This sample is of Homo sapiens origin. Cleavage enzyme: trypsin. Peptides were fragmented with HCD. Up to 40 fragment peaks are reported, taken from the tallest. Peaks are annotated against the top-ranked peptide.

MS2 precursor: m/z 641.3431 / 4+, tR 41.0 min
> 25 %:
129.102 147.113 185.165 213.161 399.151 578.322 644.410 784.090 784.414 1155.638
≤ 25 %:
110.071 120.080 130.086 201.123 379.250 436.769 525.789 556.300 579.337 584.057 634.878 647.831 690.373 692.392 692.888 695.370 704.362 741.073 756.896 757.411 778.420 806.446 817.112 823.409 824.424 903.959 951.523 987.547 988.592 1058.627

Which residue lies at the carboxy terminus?
K (lysine).

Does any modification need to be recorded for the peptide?
No, none to report.

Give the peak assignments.
* 147.113 = y(1)
* 644.410 = y(5)
* 379.250 = y(6)^2+
* 436.769 = y(7)^2+
* 987.547 = y(8)
* 1155.638 = y(10)
* 578.322 = y(10)^2+
* 756.896 = y(13)^2+
* 806.446 = y(14)^2+
* 695.370 = y(18)^3+
* 213.161 = b(2)
* 823.409 = b(7)
* 525.789 = b(9)^2+
* 704.362 = b(12)^2+
* 129.102 = y(1)-H2O
* 130.086 = y(1)-NH3
* 185.165 = a(2)
* 399.151 = internal PADD
* 110.071 = immonium H

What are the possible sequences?
LVEHSEQKVEDLPADDILRVEK 99%

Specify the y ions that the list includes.
y1, y5, y6, y7, y8, y10, y13, y14 and y18.

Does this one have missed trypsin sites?
missed=2; after K8 and R19.

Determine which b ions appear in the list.
b2, b7, b9 and b12.

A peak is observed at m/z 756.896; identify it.
m/z 756.896 represents y(13)^2+, namely the last 13 residues (EDLPADDILRVEK), charge 2+.